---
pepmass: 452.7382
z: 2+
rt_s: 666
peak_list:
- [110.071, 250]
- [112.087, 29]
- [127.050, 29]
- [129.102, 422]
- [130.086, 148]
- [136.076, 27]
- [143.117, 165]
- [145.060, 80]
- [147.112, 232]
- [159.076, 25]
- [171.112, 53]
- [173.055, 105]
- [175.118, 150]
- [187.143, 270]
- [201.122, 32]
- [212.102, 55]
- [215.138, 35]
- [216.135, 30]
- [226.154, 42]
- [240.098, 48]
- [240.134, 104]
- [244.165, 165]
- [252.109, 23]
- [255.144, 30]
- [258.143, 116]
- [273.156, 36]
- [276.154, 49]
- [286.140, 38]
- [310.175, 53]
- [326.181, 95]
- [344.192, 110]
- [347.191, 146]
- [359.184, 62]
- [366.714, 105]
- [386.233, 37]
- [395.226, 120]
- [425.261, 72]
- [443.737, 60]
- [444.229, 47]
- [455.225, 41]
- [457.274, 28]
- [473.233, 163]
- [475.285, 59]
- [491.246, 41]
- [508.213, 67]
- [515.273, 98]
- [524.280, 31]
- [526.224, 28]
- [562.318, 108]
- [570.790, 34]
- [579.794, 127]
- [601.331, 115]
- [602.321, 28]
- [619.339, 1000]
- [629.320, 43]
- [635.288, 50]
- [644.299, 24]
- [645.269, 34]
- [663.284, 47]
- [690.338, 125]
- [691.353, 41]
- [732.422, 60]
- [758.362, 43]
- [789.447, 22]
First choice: DGIGSKAEK (0.99)
Modifications: none | Precursor error: -4.8 ppm | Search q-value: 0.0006 | Source protein: Poly [ADP-ribose] polymerase 1 (PARP1, P09874) | Residues: 100-108 | Observed mass: 903.462 Da | Residues the ladder does not order: none
Marked peaks: y1-H2O at 129.102, y1-NH3 at 130.086, GI-CO internal at 143.117, a2 at 145.060, y1 at 147.112, GI internal at 171.112, b2 at 173.055, SK internal at 216.135, GSK-H2O internal at 255.144, a3 at 258.143, GSK internal at 273.156, y2 at 276.154, b3 at 286.140, y6++ at 310.175, GSKA internal at 344.192, y3 at 347.191, y7++ at 366.714, y8++ at 395.226, prec-H2O++ at 443.737, prec-NH3++ at 444.229, y4-H2O at 457.274, y4 at 475.285, y5 at 562.318, y6-H2O at 601.331, y6 at 619.339, b7 at 629.320, y7 at 732.422, b8 at 758.362, y8 at 789.447

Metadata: Origin (species): Homo sapiens. The study looks for interaction partners that may mediate oncogenesis driven by the FGFR3-TACC3 fusion in lung cancer. FLAG immunoprecipitates from A549 cells expressing FGFR3 or one of two FGFR3-TACC3 fusion variants (FTS, FTL) were analysed by label-free quantitative proteomics. Experimental condition: strain: A549; material: cell lysate immunoprecipitate; genotype: FGFR3 overexpression; extract: anti-FLAG immunoprecipitation. The enzyme used for digestion was trypsin. The spectra come from Orbitrap Exploris 480, and fragmentation was by HCD.